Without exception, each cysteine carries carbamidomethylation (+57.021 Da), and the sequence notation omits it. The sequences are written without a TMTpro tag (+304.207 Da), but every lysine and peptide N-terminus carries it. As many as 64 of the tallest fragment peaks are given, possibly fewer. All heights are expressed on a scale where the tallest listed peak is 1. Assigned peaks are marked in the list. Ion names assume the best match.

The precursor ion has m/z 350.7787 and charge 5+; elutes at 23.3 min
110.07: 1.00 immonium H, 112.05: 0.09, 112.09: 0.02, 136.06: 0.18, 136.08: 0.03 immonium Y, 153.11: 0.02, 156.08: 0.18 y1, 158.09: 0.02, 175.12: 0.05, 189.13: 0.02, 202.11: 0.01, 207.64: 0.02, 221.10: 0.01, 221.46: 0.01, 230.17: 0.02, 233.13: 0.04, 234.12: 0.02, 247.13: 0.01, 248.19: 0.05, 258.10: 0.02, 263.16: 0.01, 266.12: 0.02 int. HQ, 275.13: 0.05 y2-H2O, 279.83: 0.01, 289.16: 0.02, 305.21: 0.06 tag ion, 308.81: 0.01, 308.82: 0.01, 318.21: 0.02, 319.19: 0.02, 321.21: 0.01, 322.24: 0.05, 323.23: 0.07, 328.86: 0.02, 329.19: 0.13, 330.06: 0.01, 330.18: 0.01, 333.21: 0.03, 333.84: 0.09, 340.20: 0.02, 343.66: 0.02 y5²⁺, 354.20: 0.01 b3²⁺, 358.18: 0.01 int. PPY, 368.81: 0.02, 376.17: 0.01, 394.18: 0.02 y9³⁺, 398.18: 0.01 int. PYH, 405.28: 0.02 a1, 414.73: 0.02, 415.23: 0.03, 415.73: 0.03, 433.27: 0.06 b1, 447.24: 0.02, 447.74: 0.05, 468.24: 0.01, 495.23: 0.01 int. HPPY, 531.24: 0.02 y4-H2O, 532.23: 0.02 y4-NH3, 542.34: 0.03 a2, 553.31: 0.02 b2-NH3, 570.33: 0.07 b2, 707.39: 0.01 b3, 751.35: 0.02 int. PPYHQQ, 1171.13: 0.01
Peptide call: QHHPPYHQQHH, very strong, 99%
Monoisotopic mass: 1748.8569 Da | Precursor error: +0.1 ppm | Bond coverage: 5 of 10 | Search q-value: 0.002 | Source protein: Splicing factor, proline- and glutamine-rich (SFPQ, P23246) | Protein positions: 246-256 | Measured neutral mass: 1748.857 Da | Residues whose order the peaks leave open: P4-Y6, H7-H10

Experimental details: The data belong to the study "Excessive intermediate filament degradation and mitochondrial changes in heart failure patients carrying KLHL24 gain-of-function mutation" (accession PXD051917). Species: Homo sapiens. The protease here was trypsin. The fragmentation method was HCD, and the measurements were made on Orbitrap Exploris 480.